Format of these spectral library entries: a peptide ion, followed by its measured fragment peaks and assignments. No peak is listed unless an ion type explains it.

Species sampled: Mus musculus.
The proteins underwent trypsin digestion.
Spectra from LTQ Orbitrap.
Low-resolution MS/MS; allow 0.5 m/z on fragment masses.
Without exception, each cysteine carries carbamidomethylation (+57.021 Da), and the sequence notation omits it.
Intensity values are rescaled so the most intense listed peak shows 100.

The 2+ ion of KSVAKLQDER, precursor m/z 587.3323
m/z 175.09 intensidad 8 = y1
m/z 286.21 intensidad 7 = y2-18
m/z 304.18 intensidad 97 = y2
m/z 386.39 intensidad 6 = b4
m/z 514.46 intensidad 13 = b5
m/z 523.37 intensidad 24 = y9(2+)
m/z 529.35 intensidad 7 = y4-18
m/z 547.24 intensidad 8 = y4
m/z 578.70 intensidad 78 = p-18(2+)
m/z 660.32 intensidad 14 = y5
m/z 661.44 intensidad 6 = y5 iso1
m/z 788.58 intensidad 7 = y6
m/z 852.40 intensidad 5 = b8-18
m/z 853.43 intensidad 11 = b8-17
m/z 859.60 intensidad 6 = y7
m/z 870.51 intensidad 100 = b8
m/z 871.53 intensidad 44 = b8 iso1
m/z 1045.48 intensidad 7 = y9
Est. probability: 0.99